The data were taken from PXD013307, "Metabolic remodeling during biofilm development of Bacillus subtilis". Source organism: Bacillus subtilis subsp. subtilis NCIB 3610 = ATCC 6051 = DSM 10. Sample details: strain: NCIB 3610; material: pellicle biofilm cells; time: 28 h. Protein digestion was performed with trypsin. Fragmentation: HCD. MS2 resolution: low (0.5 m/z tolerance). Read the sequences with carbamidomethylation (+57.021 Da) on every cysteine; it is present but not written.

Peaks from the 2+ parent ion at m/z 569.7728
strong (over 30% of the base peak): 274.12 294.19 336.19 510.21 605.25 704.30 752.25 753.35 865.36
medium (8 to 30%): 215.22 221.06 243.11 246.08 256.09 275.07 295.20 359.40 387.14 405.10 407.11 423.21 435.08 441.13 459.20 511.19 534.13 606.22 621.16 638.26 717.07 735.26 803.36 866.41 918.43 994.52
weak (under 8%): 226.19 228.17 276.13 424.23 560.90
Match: SGEINQSEFK, probability 0.99
Modified residues: none
Elemental formula: C48H75N13O19
Mass error: +0.7 ppm
Intensity explained: 60%
Protein match: UPF0053 protein YhdP (yhdP, O07585)
Residues: 194-203
Protein's organism: Bacillus subtilis
Order not fixed by the main ion series: S1-G2, F9-K10
Fragment assignments:
246.08	a3
256.09	b3-H2O
274.12	b3
294.19	y2
387.14	b4
405.10	y3-H2O
423.21	y3
510.21	y4
511.19	y4 isotope
560.90	precursor-H2O 2+
638.26	y5
735.26	y6-NH3
752.25	y6
753.35	y6 isotope
865.36	y7
866.41	y7 isotope
994.52	y8